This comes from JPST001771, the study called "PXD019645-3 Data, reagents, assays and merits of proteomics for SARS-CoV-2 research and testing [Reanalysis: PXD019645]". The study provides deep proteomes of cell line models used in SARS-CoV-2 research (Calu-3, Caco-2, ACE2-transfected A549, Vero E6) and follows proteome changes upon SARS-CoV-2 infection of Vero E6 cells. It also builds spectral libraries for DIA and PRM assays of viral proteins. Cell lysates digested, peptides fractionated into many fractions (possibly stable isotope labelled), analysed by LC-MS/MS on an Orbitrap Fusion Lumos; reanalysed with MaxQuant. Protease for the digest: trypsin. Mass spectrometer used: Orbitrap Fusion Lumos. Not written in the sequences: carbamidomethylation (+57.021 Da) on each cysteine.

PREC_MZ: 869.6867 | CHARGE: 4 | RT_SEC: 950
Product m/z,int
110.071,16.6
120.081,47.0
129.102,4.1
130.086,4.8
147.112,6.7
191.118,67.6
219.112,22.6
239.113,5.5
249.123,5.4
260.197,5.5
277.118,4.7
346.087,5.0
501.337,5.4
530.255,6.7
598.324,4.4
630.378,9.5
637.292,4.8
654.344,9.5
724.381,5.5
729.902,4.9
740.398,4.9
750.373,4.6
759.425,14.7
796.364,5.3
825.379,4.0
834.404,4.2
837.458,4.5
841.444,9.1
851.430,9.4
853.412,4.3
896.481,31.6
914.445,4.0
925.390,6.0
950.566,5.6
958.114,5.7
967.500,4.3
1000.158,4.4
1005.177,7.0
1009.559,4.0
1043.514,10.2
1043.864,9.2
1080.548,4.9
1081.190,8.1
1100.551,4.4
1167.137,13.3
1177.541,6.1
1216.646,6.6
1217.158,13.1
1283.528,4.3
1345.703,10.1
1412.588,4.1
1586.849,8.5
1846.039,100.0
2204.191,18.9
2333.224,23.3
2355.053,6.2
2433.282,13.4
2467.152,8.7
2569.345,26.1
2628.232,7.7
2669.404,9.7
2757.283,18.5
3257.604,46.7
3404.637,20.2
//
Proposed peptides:
1. AFEDDDITHVEGSVDPIRDIEIIHEELQLK (prob. 99%)
Modifications: none
Molecular formula: C152H239N39O54
Calculated monoisotopic mass: 3474.7155 Da
Error: +0.6 ppm
Explained intensity: 72%
Bond coverage: 18 of 29
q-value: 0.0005
Fragment annotation:
y1 147.112
y2 260.197
y4 501.337
y5 630.378
y6 759.425
y7 896.481
y8 1009.559
y12++ 740.398
y15 1846.039
y19 2204.191
y20 2333.224
y20++ 1167.137
y21++ 1216.646
y22 2569.345
y26+++ 1005.177
y27+++ 1043.514
y28 3257.604
y29 3404.637
b2 219.112
b21++ 1177.541
b22 2467.152
y1-H2O 129.102
y1-NH3 130.086
a2 191.118
int TH 239.113
int FE-CO 249.123
int FE 277.118
int DDD 346.087
Imm-H 110.071
Imm-F 120.081
y21++ isotope 1217.158